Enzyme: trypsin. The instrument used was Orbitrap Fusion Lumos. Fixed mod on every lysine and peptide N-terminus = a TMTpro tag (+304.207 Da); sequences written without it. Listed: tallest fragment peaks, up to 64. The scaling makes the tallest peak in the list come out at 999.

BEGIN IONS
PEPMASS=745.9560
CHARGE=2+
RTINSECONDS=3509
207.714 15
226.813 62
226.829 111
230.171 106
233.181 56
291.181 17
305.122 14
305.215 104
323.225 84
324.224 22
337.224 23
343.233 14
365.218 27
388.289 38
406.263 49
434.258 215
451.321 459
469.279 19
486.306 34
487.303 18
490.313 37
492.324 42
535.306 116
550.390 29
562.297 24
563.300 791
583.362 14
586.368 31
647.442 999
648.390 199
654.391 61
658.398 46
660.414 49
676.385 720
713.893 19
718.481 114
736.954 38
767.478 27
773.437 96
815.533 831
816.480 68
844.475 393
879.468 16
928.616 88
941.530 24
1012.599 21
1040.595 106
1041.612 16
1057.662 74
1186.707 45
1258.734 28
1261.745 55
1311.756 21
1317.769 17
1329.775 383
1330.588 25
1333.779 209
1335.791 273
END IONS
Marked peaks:
y1 451.321
y2 550.390
y3 647.442
y4 718.481
y5 815.533
y6 928.616
y7 1057.662
b1 434.258
b2 563.300
b3 676.385
b4 773.437
b5 844.475
b6 941.530
b7 1040.595
a1 406.263
a2 535.306
a3 648.390
a5 816.480
a7 1012.599
precursor-H2O++ 736.954
int PAPV 365.218
cleaved tag 305.215
Interpretation: EELPAPVK
Estimated confidence: 0.99
Modified residues: only the fixed ones | Elemental formula: C56[13C]14H117N11[15N]4O19 | Backbone bonds with an ion: 7 of 7 | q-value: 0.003 | Peptide ends: one end was not made by the enzyme | Residues whose order the peaks leave open: none